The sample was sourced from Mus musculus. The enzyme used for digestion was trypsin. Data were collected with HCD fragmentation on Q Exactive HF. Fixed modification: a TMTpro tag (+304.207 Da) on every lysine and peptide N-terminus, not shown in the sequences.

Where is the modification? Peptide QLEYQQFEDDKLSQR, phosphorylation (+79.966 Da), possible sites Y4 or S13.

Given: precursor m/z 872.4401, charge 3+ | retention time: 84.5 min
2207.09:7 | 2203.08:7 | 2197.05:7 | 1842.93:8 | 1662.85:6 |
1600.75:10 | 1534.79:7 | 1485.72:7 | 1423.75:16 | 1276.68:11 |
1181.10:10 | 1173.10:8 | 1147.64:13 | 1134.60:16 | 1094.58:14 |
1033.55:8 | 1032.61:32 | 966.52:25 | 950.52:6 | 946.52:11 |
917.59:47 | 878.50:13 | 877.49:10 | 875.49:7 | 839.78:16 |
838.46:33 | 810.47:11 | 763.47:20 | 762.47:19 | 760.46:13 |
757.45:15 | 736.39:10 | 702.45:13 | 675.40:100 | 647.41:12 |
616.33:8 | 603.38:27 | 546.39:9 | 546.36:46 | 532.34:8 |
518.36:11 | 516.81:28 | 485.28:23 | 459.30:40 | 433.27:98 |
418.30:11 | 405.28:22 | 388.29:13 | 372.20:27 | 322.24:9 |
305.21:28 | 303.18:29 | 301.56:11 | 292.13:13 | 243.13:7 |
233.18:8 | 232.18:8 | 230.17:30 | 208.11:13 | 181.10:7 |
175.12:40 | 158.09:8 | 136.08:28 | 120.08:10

Fits S13, not Y4: b4+ at 838.46, b5+ at 966.52 and b6+ at 1094.58. The answer is S13, corresponding to QLEYQQFEDDKLS(ph)QR.

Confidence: 99%
Ions assigned: {"y1+": 175.12, "y2+": 303.18, "b1+": 433.27, "b2+": 546.36, "b3+": 675.40, "b4+": 838.46, "b5+": 966.52, "b6+": 1094.58, "b9+": 1485.72, "b10+": 1600.75, "y1-NH3+": 158.09, "y3-H3PO4+": 372.20, "y4-H3PO4+": 485.28, "y5-H3PO4+": 917.59, "y5-H3PO4++": 459.30, "y6-H3PO4+": 1032.61, "y6-H3PO4++": 516.81, "y7-H3PO4+": 1147.64, "y8-H3PO4+": 1276.68, "y9-H3PO4+": 1423.75, "y12-H3PO4+": 1842.93, "a1+": 405.28, "a2+": 518.36, "a3+": 647.41, "a4+": 810.47, "prec-H3PO4+++": 839.78, "internal-LE": 243.13, "internal-YQ": 292.13, "internal-KL": 546.39, "imm. F": 120.08, "imm. Y": 136.08, "cleaved tag": 305.21}